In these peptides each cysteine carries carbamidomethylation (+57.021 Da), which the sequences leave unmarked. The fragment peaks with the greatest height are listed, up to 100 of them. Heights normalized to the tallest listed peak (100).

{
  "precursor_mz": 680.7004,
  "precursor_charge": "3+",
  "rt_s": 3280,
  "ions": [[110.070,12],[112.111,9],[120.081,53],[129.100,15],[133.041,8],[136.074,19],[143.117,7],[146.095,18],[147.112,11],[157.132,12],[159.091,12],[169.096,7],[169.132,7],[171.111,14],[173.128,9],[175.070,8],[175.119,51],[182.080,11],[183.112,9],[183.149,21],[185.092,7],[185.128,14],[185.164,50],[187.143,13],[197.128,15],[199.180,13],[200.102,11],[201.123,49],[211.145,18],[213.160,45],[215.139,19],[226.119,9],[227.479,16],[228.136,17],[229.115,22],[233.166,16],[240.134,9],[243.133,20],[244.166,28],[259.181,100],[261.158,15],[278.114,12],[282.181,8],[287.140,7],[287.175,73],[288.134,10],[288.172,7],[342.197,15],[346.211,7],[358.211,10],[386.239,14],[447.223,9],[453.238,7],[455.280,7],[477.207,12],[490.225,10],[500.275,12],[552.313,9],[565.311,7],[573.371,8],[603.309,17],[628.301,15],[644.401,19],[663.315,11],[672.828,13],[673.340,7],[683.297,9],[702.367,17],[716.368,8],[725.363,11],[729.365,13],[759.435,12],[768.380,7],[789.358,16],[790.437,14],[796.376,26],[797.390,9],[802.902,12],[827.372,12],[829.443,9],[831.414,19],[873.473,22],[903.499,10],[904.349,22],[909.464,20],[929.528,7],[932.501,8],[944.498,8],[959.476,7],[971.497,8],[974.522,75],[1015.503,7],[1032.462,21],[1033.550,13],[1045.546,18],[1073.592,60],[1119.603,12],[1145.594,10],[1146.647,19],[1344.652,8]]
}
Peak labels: 175.119 -> y1+ +R; 490.225 -> y4+ +DEA; 603.309 -> y5+ +L; 702.367 -> y6+ +V; 831.414 -> y7+ +E; 944.498 -> y8+ +L; 1045.546 -> y9+ +T; 229.115 -> b2+ +DI; 342.197 -> b3+ +I; 455.280 -> b4+ +L; 552.313 -> b5-H2O+; 201.123 -> a2+
Top hit: DIILDNPTLTLEVLDEAR
Confidence in the match: 0.90
Modified residues: none
Molecular formula: C89H150N22O32
Calculated monoisotopic mass: 2039.0787 Da
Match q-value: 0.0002

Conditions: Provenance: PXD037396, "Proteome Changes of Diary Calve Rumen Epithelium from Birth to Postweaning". The origin of the sample is Bos taurus. Sample details: strain: Holstein; material: rumen epithelium. Digested with trypsin. Mass spectrometer: Q Exactive HF. Fragmentation method: HCD.